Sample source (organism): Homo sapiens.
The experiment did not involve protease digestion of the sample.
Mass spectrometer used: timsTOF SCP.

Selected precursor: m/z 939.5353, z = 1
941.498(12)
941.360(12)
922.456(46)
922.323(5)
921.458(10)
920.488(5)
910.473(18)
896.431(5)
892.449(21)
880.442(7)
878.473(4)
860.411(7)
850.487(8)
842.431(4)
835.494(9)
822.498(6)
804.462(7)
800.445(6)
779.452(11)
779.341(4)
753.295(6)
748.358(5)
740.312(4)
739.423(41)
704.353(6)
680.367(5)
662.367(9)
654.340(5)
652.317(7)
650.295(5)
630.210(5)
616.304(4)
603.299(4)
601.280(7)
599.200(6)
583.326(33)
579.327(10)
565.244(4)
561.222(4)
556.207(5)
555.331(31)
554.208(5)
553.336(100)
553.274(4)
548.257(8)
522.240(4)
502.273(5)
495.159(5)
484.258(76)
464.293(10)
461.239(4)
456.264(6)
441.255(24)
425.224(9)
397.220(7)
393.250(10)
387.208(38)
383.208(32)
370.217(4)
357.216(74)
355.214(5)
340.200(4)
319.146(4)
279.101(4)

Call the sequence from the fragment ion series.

Neutral precursor mass: 938.528 Da, from m/z 939.5353 at charge 1+.

From the C-terminus, the y series, with water plus one proton (19.018) as its origin:
y? 357.216: +338.198 = an open gap
y? 553.336: +196.120 = a gap that may be P + V (this step gives no order)
y? 739.423: +186.087 = W
Going from the last y ion to the whole peptide (MH+): 200.11 = a gap that may be L/I + S, or T + V (this step gives no order)

b series, N-terminal end first, starting from the mass of a proton (1.007):
b? 387.208: +386.201 = an open gap
b? 484.258: +97.050 = P
b? 583.326: +99.068 = V
b? 680.367: +97.041 = P
b? 779.452: +99.085 = V
b? 850.487: +71.035 = A
MH+ less water exceeds the last b ion by 71.04, corresponding to A

Together the steps give {200.11}WPVPVAA, with each open stretch written as its mass.

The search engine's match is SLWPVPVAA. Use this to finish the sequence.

SL weighs 200.116, for the gap of 200.11.
Calculated mass 938.523 Da; observed 938.528 Da.

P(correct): 0.99
Annotation:
553.336  y6
484.258  b4
357.216  y4
739.423  y7
387.208  b3
583.326  b5
383.208  internal-WPV
555.331  a5
779.452  b7
393.250  internal-PVPV
464.293  internal-PVPVA
662.367  b6-H2O
850.487  b8
397.220  internal-LWP
456.264  a4
822.498  a8
680.367  b6